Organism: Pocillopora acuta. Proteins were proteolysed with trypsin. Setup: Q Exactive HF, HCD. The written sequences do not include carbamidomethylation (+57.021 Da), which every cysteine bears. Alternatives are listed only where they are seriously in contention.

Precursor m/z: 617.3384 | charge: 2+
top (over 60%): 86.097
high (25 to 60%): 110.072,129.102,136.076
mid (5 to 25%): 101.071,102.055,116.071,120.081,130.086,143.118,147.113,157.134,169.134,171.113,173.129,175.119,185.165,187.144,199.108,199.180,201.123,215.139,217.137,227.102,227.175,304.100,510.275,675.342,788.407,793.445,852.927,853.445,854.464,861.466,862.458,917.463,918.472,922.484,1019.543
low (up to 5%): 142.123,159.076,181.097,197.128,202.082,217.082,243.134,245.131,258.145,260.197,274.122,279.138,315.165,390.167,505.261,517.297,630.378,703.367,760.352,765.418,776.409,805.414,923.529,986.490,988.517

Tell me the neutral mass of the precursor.
1232.662 Da = 2 × (m/z − 1.00728).

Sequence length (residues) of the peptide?
10 residues in total.

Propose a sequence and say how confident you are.
LTPEYLEQIK [confident, 99%]

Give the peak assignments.
m/z 86.097: immonium L/I
m/z 101.071: immonium Q
m/z 102.055: immonium E
m/z 129.102: y1-H2O
m/z 130.086: y1-NH3
m/z 136.076: immonium Y
m/z 147.113: y1
m/z 171.113: int TP-CO
m/z 181.097: int TP-H2O
m/z 187.144: a2
m/z 197.128: b2-H2O
m/z 199.108: int TP
m/z 215.139: b2
m/z 227.102: int PE
m/z 243.134: int LE
m/z 260.197: y2
m/z 390.167: int PEY
m/z 510.275: y8 2+
m/z 517.297: y4
m/z 630.378: y5
m/z 760.352: int PEYLEQ
m/z 776.409: y6-NH3
m/z 793.445: y6
m/z 922.484: y7
m/z 1019.543: y8